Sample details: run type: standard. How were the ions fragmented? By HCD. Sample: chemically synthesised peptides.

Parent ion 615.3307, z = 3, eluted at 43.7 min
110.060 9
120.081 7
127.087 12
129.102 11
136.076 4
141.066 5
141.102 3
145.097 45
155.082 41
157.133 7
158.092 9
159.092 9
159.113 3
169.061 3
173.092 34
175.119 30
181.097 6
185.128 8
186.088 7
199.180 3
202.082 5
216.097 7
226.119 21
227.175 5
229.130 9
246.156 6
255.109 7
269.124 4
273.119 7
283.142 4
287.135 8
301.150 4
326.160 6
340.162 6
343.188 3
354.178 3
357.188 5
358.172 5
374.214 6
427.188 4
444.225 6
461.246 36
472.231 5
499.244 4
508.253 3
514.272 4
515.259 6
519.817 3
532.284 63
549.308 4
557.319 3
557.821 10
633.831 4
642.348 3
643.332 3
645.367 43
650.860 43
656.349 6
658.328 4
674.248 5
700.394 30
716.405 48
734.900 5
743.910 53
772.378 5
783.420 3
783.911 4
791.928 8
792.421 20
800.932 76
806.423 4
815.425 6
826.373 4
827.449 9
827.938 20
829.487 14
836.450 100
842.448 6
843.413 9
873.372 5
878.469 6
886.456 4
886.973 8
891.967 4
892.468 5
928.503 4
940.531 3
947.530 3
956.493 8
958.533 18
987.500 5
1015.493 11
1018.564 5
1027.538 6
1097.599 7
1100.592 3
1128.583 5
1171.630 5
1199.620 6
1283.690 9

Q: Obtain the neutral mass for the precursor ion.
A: It is 1842.970 Da, since (m/z − 1.00728) × 3 gives that value.

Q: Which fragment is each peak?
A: {"y1": 175.119, "y2": 246.156, "y3": 374.214, "y4": 461.246, "y5": 532.284, "y6": 645.367, "y7": 716.405, "y8": 829.487, "y9": 958.533, "y10++": 557.821, "y11++": 650.860, "y12++": 700.394, "y13++": 743.910, "y14++": 800.932, "y15++": 836.450, "y16++": 886.973, "b2": 173.092, "b4": 358.172, "b8": 886.456, "b9": 1015.493, "b9++": 508.253, "b10": 1128.583, "b11": 1199.620, "y1-NH3": 158.092, "y2-NH3": 229.130, "y3-NH3": 357.188, "y4-NH3": 444.225, "y5-H2O": 514.272, "y5-NH3": 515.259, "y10-NH3": 1097.599, "y10-NH3++": 549.308, "y11-NH3": 1283.690, "y11-NH3++": 642.348, "y13-H2O++": 734.900, "y14-H2O++": 791.928, "y14-NH3++": 792.421, "y15-H2O++": 827.449, "y15-NH3++": 827.938, "y16-NH3++": 878.469, "b2-H2O": 155.082, "b3-H2O": 226.119, "b4-H2O": 340.162, "b9-H2O++": 499.244, "a2": 145.097, "a9": 987.500, "a10": 1100.592, "a11": 1171.630, "LA-CO internal": 157.133, "LA internal": 185.128, "AN internal": 186.088, "NS internal": 202.082, "SQ internal": 216.097, "ANS-H2O internal": 255.109, "TAN-H2O internal": 269.124, "ANS internal": 273.119, "NSV-H2O internal": 283.142, "TAN internal": 287.135, "NSV internal": 301.150, "WR internal": 343.188, "WRE internal": 472.231, "immonium W": 159.092}

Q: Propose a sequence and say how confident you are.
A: ATANSVWRELALASQAR
Confidence: 0.99

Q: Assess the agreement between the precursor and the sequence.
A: The expected m/z is 615.3306, making the error +0.1 ppm.

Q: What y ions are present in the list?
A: y1, y2, y3, y4, y5, y6, y7, y8, y9, y10, y11, y12, y13, y14, y15 and y16.